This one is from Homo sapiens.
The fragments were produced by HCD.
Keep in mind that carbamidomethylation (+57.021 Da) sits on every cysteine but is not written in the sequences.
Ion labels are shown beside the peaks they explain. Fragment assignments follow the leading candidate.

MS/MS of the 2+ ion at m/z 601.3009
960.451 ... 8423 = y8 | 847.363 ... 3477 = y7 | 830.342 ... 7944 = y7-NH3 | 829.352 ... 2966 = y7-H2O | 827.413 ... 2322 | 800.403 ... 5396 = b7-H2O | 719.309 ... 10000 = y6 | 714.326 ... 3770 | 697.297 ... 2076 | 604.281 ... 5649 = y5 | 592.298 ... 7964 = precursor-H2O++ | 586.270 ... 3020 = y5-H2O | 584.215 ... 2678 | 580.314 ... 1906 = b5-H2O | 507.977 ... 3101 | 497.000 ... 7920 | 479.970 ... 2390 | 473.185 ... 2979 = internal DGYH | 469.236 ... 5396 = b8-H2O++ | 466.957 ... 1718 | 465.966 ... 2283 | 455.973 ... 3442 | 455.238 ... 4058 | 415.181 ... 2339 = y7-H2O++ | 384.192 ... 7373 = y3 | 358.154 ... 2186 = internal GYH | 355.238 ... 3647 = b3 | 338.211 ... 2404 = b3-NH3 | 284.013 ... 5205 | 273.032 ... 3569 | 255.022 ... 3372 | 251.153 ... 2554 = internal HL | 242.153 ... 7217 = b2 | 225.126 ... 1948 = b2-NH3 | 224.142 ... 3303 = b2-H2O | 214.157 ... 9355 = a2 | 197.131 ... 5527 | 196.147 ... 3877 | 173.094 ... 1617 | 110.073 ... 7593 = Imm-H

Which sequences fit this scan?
{"QLLQDGYHLD": "99%"}

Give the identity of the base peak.
At m/z 719.309 the ion is y6, which denotes the last 6 residues (DGYHLD), charge 1+.

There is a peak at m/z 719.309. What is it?
m/z 719.309 is assigned as y6, that is, the last 6 residues (DGYHLD), charge 1+.

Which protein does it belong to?
Protein FAM219B (FAM219B, Q5XKK7), residues 152 to 161.